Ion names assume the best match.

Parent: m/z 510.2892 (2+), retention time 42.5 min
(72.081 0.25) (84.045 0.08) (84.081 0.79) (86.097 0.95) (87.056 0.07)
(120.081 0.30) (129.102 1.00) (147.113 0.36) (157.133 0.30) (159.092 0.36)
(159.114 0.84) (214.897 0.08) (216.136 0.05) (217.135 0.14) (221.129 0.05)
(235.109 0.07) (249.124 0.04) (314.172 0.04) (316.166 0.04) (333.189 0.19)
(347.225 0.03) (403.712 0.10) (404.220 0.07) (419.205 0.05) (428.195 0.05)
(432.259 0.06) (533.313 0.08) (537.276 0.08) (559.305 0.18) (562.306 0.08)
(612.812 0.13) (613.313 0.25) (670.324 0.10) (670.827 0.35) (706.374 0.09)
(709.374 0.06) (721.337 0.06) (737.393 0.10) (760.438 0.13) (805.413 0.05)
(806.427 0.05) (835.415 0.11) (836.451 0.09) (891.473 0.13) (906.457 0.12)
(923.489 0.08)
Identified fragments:
mz,ion
147.113,y(1) +K
333.189,y(2) +W
533.313,y(4) +SL
760.438,y(6) +NI
891.473,y(7) +M
129.102,y(1)-H2O
316.166,y(2)-NH3
84.081,immonium K-NH3
86.097,immonium L/I
87.056,immonium N
159.092,immonium W
Best hit: KMNISLWK
Chance of being right: 99%
Modified residues: none | Molecular formula: C47H78N12O11S | Theoretical neutral mass: 1018.5634 Da | Cleavages seen: 5 of 7 | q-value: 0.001 | Protein match: Probable JmjC domain-containing histone demethylation protein 2C (Jmjd1c, Q69ZK6) | Location: 2010-2017 | Protein's organism: Mus musculus | Stretches of unproven order: N3-I4, S5-L6

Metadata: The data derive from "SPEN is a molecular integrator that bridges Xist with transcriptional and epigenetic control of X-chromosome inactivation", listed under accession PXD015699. This sample is of Mus musculus origin. Recorded for this sample: material: nuclear extract; extract: GFP-trap immunoprecipitate. The digest was prepared with trypsin. Fragment spectra were generated by HCD and measured on Q Exactive HF-X.